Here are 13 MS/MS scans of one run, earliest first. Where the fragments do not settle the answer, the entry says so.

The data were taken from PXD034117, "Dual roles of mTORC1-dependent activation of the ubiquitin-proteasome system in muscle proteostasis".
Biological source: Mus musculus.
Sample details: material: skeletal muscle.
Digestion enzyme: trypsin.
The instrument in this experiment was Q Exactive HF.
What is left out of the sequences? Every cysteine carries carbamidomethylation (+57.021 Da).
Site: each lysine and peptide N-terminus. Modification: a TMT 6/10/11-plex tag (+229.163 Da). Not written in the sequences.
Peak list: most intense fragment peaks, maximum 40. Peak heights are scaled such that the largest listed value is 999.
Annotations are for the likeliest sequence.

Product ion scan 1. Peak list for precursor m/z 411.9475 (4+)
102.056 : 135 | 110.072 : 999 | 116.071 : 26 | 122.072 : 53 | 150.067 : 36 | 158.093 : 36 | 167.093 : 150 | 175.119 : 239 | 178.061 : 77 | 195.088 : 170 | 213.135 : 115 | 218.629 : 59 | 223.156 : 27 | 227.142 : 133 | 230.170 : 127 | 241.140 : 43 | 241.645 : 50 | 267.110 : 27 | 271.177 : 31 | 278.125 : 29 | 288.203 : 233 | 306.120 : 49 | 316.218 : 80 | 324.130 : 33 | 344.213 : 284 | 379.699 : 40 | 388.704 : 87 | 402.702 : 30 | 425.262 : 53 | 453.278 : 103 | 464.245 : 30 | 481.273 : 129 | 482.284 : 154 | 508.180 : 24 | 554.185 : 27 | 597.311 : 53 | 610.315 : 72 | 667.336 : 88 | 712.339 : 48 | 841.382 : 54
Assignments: 102.056 -> Imm-E, 110.072 -> Imm-H, 158.093 -> y1-NH3+, 167.093 -> int(GH-CO), 175.119 -> y1+, 195.088 -> int(GH), 213.135 -> y3++, 230.170 -> tag ion, 241.140 -> b2++, 241.645 -> y4++, 267.110 -> int(HE), 271.177 -> y2-NH3+, 288.203 -> y2+, 306.120 -> int(HEG-H2O), 316.218 -> a1+, 324.130 -> int(HEG), 344.213 -> b1+, 402.702 -> b5++, 425.262 -> y3+, 453.278 -> a2+, 464.245 -> b2-NH3+, 481.273 -> b2+, 482.284 -> y4+, 597.311 -> y5+, 610.315 -> b3+, 667.336 -> b4+, 712.339 -> y6+, 841.382 -> y7+
Leading candidate: NHEGHEDDGHIR
P(correct): 0.99

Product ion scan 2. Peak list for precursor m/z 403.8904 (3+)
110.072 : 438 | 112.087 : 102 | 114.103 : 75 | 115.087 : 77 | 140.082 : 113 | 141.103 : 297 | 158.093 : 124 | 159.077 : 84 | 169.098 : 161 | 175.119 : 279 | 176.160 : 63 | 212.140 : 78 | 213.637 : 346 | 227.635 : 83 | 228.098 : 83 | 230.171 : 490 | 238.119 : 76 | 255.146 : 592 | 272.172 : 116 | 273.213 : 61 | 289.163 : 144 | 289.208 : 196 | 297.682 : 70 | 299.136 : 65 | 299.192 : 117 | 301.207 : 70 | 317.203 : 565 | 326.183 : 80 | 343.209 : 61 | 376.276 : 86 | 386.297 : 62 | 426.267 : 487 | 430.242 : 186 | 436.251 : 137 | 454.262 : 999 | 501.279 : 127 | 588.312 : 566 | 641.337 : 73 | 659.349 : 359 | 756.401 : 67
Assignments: 110.072 -> Imm-H, 112.087 -> Imm-R-NH3, 141.103 -> int(PA-CO), 158.093 -> y1-NH3+, 159.077 -> int(AS), 169.098 -> int(PA), 175.119 -> y1+, 227.635 -> b2++, 230.171 -> tag ion, 255.146 -> y2-NH3+, 272.172 -> y2+, 289.208 -> a1+, 317.203 -> b1+, 326.183 -> y3-NH3+, 343.209 -> y3+, 426.267 -> a2+, 430.242 -> y4+, 436.251 -> b2-H2O+, 454.262 -> b2+, 501.279 -> y5+, 588.312 -> y6+, 641.337 -> y7-H2O+, 659.349 -> y7+, 756.401 -> y8+
Leading candidate: SHPASASAPR
P(correct): 0.99

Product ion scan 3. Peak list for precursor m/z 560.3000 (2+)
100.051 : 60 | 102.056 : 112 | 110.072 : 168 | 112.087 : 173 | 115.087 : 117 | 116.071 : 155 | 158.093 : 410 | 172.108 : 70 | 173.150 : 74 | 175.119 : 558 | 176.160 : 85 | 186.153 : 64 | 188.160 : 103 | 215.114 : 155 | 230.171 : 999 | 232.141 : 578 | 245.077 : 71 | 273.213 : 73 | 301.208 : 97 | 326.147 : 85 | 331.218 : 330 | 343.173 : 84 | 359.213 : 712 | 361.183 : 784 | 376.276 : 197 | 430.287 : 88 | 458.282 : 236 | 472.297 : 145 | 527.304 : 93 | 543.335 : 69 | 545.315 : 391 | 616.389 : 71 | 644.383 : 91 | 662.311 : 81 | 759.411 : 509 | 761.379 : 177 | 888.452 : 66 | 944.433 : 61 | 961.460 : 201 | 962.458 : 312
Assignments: 102.056 -> Imm-E, 112.087 -> Imm-R-NH3, 158.093 -> y1-NH3+, 175.119 -> y1+, 215.114 -> y2-NH3+, 230.171 -> tag ion, 232.141 -> y2+, 245.077 -> int(DE), 331.218 -> a1+, 343.173 -> y3-H2O+, 359.213 -> b1+, 361.183 -> y3+, 430.287 -> a2+, 458.282 -> b2+, 527.304 -> b3-H2O+, 545.315 -> b3+, 616.389 -> a4+, 644.383 -> b4+, 662.311 -> y6+, 759.411 -> b5+, 761.379 -> y7+, 888.452 -> b6+
Leading candidate: EVSVDEGR
P(correct): 0.99

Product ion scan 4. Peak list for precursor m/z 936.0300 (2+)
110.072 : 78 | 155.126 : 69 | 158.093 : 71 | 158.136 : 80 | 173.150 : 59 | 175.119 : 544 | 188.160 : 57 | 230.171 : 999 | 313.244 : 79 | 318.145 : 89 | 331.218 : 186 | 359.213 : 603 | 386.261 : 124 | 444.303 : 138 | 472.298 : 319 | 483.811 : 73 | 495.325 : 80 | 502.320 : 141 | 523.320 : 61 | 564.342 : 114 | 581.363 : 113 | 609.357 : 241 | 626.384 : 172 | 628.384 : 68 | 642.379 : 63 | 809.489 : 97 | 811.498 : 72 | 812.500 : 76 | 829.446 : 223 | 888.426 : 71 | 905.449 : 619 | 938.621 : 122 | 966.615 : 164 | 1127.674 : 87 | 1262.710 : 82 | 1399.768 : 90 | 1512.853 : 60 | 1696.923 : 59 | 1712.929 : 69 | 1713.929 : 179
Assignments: 110.072 -> Imm-H, 158.093 -> y1-NH3+, 175.119 -> y1+, 230.171 -> tag ion, 318.145 -> int(PGY), 331.218 -> a1+, 359.213 -> b1+, 444.303 -> a2+, 472.298 -> b2+, 495.325 -> int(HK), 581.363 -> a3+, 609.357 -> b3+, 642.379 -> b7++, 888.426 -> y8-NH3+, 905.449 -> y8+, 938.621 -> a4+, 966.615 -> b4+, 1262.710 -> y9+, 1399.768 -> y10+, 1512.853 -> y11+
Leading candidate: EIHKPGYLANDR
P(correct): 0.90

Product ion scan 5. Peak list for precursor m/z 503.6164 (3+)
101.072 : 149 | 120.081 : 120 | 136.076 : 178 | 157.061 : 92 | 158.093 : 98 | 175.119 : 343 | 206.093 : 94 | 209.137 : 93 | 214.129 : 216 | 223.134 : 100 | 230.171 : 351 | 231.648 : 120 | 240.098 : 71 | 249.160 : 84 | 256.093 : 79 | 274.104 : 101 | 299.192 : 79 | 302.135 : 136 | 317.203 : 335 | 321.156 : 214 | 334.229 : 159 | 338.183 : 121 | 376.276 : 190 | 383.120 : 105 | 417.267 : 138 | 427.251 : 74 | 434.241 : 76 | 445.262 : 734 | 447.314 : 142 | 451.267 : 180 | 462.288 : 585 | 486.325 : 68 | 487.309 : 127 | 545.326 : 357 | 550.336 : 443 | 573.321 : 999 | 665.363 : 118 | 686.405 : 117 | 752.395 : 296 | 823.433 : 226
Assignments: 101.072 -> Imm-Q, 136.076 -> Imm-Y, 158.093 -> y1-NH3+, 175.119 -> y1+, 230.171 -> tag ion, 256.093 -> int(ASD-H2O), 274.104 -> int(ASD), 302.135 -> int(SDV), 317.203 -> b1+, 321.156 -> y2-NH3+, 338.183 -> y2+, 417.267 -> a2+, 427.251 -> b2-H2O+, 434.241 -> y3-NH3+, 445.262 -> b2+, 451.267 -> y3+, 545.326 -> a3+, 550.336 -> y4+, 573.321 -> b3+, 665.363 -> y5+, 686.405 -> b4+, 752.395 -> y6+, 823.433 -> y7+
Leading candidate: SQQLASDVLYR
P(correct): 0.99

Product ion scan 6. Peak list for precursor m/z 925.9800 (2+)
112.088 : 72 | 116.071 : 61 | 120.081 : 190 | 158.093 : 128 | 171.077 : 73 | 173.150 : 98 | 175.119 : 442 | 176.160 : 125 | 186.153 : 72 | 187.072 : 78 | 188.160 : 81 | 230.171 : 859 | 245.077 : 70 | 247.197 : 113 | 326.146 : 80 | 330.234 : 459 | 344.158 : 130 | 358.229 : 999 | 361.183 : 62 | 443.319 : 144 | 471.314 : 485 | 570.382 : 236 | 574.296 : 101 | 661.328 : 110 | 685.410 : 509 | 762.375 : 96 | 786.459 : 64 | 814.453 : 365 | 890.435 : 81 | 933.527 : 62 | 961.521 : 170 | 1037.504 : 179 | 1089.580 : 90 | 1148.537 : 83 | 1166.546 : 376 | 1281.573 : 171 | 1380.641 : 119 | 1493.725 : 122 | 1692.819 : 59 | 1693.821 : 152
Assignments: 112.088 -> Imm-R-NH3, 120.081 -> Imm-F, 158.093 -> y1-NH3+, 175.119 -> y1+, 187.072 -> int(GE), 230.171 -> tag ion, 245.077 -> int(DE), 330.234 -> a1+, 344.158 -> y3-NH3+, 358.229 -> b1+, 361.183 -> y3+, 443.319 -> a2+, 471.314 -> b2+, 570.382 -> b3+, 574.296 -> y6+, 661.328 -> y7+, 685.410 -> b4+, 762.375 -> y8+, 786.459 -> a5+, 814.453 -> b5+, 890.435 -> y9+, 933.527 -> a6+, 961.521 -> b6+, 1037.504 -> y10+, 1089.580 -> b7+, 1148.537 -> y11-H2O+, 1166.546 -> y11+, 1281.573 -> y12+, 1380.641 -> y13+, 1493.725 -> y14+
Leading candidate: QLVDEFQTSGGVGER
P(correct): 0.99

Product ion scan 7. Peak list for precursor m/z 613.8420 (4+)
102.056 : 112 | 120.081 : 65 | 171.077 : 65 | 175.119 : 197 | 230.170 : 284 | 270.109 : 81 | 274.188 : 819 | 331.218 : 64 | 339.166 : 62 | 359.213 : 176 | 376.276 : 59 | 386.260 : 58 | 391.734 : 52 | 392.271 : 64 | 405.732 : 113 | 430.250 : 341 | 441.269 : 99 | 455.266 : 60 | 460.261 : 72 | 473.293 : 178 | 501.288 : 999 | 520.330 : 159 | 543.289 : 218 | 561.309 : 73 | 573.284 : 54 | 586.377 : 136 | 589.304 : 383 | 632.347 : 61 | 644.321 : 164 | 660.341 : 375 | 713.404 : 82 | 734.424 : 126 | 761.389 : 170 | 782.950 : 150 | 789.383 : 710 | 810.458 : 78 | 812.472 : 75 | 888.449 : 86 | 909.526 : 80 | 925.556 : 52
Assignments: 102.056 -> Imm-E, 175.119 -> y1+, 230.170 -> tag ion, 270.109 -> int(PGD), 274.188 -> y2+, 331.218 -> a1+, 359.213 -> b1+, 460.261 -> b2+, 543.289 -> y5+, 561.309 -> a3+, 589.304 -> b3+, 632.347 -> a4+, 660.341 -> b4+, 713.404 -> int(PKEE), 734.424 -> y11++, 761.389 -> a5+, 782.950 -> y12++, 789.383 -> b5+, 810.458 -> int(PPKEE), 812.472 -> int(PKEEV), 888.449 -> b6+, 909.526 -> int(PPKEEV), 925.556 -> int(PKEEVI)
Leading candidate: ETEAEVPPKEEVIPGDVR
P(correct): 0.99

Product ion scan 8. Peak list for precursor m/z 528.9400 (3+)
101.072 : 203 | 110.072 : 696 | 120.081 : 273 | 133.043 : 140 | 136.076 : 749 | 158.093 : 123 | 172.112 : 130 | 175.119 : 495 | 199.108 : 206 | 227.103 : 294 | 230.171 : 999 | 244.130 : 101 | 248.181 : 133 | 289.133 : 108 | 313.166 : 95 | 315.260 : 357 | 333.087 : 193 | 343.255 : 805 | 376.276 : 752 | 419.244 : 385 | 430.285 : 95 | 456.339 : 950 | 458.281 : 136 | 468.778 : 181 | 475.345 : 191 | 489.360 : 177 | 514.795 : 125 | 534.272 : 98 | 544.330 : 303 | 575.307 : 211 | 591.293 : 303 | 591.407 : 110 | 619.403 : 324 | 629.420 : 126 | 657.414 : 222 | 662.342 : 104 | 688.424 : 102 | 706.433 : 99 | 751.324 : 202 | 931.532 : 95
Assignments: 101.072 -> Imm-Q, 133.043 -> Imm-C(cam), 136.076 -> Imm-Y, 158.093 -> y1-NH3+, 175.119 -> y1+, 230.171 -> tag ion, 289.133 -> y2-NH3+, 315.260 -> a1+, 333.087 -> int(CGD), 343.255 -> b1+, 419.244 -> y3+, 456.339 -> b2+, 534.272 -> y4+, 591.293 -> y5+, 591.407 -> a3+, 619.403 -> b3+, 688.424 -> b4-H2O+, 706.433 -> b4+, 751.324 -> y6+
Leading candidate: ILYSQCGDLMR
P(correct): 0.90

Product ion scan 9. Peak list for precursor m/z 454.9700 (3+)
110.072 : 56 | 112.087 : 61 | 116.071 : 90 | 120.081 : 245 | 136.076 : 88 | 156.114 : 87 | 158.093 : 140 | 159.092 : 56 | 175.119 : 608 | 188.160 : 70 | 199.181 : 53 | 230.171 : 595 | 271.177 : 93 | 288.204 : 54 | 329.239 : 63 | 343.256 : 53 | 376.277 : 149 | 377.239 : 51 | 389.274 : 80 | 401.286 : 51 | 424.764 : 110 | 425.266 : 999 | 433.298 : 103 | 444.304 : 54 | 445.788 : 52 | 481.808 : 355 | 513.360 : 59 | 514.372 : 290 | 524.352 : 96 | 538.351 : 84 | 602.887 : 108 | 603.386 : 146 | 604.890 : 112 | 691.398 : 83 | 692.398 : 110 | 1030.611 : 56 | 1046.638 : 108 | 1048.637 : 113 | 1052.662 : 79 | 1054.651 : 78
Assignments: 112.087 -> Imm-R-NH3, 120.081 -> Imm-F, 158.093 -> y1-NH3+, 175.119 -> y1+, 230.171 -> tag ion, 271.177 -> y2-NH3+, 288.204 -> y2+, 377.239 -> b1+, 401.286 -> y3+, 425.266 -> b3++, 481.808 -> b4++, 514.372 -> y4+, 538.351 -> b5++
Leading candidate: FKDLILR
P(correct): 0.75
Runners-up: FKDLLLR (0.25)
I/L variants: identical fragment masses.

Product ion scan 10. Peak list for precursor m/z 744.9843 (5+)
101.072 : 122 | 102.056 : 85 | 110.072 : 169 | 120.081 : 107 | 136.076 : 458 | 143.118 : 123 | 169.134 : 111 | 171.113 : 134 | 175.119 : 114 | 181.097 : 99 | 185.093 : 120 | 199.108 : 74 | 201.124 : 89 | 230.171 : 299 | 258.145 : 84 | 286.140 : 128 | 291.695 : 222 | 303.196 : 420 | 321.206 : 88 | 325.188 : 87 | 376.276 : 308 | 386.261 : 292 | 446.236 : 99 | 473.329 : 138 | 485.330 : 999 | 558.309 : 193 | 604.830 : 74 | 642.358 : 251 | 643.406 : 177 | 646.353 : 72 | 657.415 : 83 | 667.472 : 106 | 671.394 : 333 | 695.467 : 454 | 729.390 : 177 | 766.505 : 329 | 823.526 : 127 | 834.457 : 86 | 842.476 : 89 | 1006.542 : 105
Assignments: 101.072 -> Imm-Q, 136.076 -> Imm-Y, 175.119 -> y1+, 230.171 -> tag ion, 258.145 -> int(AVS), 286.140 -> int(SPT), 325.188 -> int(PVQ), 446.236 -> y4+, 558.309 -> b4+, 642.358 -> y6+, 671.394 -> b5+, 729.390 -> y7+, 834.457 -> b6+, 842.476 -> y8+, 1006.542 -> b8+
Leading candidate: SSPGLYTAPVQDSLQPTAVSPTYSSDISPVSPSR
P(correct): 0.90

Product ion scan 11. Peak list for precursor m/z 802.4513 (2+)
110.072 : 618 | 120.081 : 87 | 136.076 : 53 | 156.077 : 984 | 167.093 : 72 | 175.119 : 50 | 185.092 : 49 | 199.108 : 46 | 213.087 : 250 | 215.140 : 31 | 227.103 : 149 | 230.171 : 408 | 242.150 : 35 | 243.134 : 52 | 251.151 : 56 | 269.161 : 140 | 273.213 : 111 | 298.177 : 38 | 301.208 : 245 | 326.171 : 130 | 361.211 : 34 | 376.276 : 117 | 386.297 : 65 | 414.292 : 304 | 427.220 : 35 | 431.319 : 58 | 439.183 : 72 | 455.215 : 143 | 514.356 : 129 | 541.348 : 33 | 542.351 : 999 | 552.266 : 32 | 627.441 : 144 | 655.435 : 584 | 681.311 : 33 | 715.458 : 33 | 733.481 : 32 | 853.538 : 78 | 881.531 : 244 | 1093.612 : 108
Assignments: 110.072 -> Imm-H, 156.077 -> y1+, 185.092 -> int(PD-CO), 199.108 -> int(PE-CO), 213.087 -> int(PD), 215.140 -> int(LE-CO), 227.103 -> int(PE), 230.171 -> tag ion, 242.150 -> int(LQ), 243.134 -> int(LE), 251.151 -> y2-H2O+, 269.161 -> y2+, 273.213 -> a1+, 301.208 -> b1+, 326.171 -> int(PDL), 386.297 -> a2+, 414.292 -> b2+, 439.183 -> int(PEPD), 455.215 -> int(EPDL), 514.356 -> a3+, 542.351 -> b3+, 552.266 -> int(PEPDL), 627.441 -> a4+, 655.435 -> b4+, 681.311 -> int(PEPDLE), 853.538 -> a6+, 881.531 -> b6+, 1093.612 -> b8+
Leading candidate: ALQLPEPDLEIH
P(correct): 0.99

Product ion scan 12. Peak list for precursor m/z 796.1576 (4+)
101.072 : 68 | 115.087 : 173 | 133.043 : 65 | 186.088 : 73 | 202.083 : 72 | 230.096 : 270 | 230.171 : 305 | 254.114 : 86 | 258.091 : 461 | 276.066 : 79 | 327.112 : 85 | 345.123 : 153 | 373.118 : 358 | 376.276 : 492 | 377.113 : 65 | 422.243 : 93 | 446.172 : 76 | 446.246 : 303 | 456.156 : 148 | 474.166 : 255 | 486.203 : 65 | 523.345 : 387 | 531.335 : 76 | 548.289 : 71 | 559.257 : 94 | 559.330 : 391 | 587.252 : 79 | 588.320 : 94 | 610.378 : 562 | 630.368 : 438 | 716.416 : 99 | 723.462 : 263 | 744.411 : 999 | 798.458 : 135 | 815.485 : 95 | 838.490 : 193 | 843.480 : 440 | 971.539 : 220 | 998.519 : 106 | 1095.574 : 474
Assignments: 101.072 -> Imm-Q, 133.043 -> Imm-C(cam), 186.088 -> int(AN), 202.083 -> int(NS), 230.096 -> int(PC-CO), 230.171 -> tag ion, 258.091 -> int(PC), 276.066 -> int(CD), 327.112 -> int(PCS-H2O), 345.123 -> int(PCS), 373.118 -> int(PCD), 376.276 -> y1+, 377.113 -> int(CSE), 446.246 -> b2+, 474.166 -> int(PCSE), 486.203 -> int(LPCD), 523.345 -> y2+, 531.335 -> a3+, 548.289 -> y7++, 559.330 -> b3+, 587.252 -> int(PCSEL), 610.378 -> y3+, 630.368 -> b4+, 716.416 -> a5+, 723.462 -> y4+, 744.411 -> b5+, 815.485 -> a6+, 838.490 -> y5+, 843.480 -> b6+, 971.539 -> b7+, 998.519 -> y6+, 1095.574 -> y7+
Leading candidate: SEIANVQSGANSLPCSELPCDLSFK
P(correct): 0.99

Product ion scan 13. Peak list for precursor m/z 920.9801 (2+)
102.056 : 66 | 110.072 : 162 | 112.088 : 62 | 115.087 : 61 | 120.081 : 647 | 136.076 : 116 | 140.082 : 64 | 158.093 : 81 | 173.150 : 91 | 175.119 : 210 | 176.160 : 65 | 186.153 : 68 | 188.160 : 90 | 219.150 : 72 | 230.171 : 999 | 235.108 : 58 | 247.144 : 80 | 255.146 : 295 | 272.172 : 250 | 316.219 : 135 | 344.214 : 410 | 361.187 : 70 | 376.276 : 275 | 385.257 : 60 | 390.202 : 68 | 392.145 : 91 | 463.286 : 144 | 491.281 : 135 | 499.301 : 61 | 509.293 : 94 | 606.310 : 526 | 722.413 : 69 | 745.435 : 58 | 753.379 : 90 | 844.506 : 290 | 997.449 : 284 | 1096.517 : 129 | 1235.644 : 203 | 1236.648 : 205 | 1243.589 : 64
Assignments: 102.056 -> Imm-E, 112.088 -> Imm-R-NH3, 120.081 -> Imm-F, 158.093 -> y1-NH3+, 175.119 -> y1+, 219.150 -> int(VF-CO), 230.171 -> tag ion, 247.144 -> int(VF), 255.146 -> y2-NH3+, 272.172 -> y2+, 316.219 -> a1+, 344.214 -> b1+, 361.187 -> int(FVN), 385.257 -> y3+, 392.145 -> int(DFE), 463.286 -> a2+, 491.281 -> b2+, 499.301 -> y4+, 606.310 -> b3+, 745.435 -> y6+, 753.379 -> b4+, 844.506 -> y7+, 997.449 -> b6+, 1096.517 -> b7+, 1235.644 -> y10+, 1236.648 -> y10+ 13C, 1243.589 -> b8+
Leading candidate: NFDFEDVFVNIPR
P(correct): 0.99